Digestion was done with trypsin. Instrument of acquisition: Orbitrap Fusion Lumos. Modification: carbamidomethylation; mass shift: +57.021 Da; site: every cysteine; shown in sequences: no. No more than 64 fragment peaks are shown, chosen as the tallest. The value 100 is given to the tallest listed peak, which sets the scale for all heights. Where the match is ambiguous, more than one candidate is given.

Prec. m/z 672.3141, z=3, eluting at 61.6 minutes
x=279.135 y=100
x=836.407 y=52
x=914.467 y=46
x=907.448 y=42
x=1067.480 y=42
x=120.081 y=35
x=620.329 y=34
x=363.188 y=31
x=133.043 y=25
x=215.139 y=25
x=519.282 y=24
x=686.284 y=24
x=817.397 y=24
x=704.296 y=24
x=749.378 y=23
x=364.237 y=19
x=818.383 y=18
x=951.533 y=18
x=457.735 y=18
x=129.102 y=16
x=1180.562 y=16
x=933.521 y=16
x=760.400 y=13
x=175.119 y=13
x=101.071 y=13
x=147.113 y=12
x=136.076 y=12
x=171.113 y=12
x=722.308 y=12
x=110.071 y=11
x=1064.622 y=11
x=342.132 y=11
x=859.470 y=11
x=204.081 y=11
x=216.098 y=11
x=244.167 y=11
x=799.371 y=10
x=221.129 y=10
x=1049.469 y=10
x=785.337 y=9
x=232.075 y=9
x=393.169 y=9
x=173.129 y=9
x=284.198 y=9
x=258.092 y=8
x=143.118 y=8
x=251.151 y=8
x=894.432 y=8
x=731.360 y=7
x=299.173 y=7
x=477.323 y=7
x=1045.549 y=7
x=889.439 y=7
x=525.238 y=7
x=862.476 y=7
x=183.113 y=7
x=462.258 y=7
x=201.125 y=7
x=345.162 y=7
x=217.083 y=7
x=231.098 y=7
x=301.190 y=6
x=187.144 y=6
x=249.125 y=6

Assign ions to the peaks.
y1+ +K = 147.113, y3+ +SE = 363.188, y4+ +V = 462.258, y5+ +G = 519.282, y6+ +T = 620.329, y7+ +E = 749.378, y8+ +S = 836.407, y9+ +A = 907.448, y10+ +C = 1067.480, y11+ +L = 1180.562, b6+ = 722.308, y1-H2O+ = 129.102, y7-H2O+ = 731.360, y8-H2O+ = 818.383, y9-H2O+ = 889.439, y10-H2O+ = 1049.469, y10-H2O++ = 525.238, b3-H2O+ = 342.132, b6-H2O+ = 704.296, a2+ = 231.098, TL-CO internal = 187.144, CA-CO internal = 204.081, TL internal = 215.139, NT internal = 216.098, SE internal = 217.083, TF-CO internal = 221.129, CA internal = 232.075, TF internal = 249.125, LCA internal = 345.162, F immonium = 120.081, C(cam) immonium = 133.043

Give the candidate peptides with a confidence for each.
1. EETFNTLLCASETGVSEK: 99%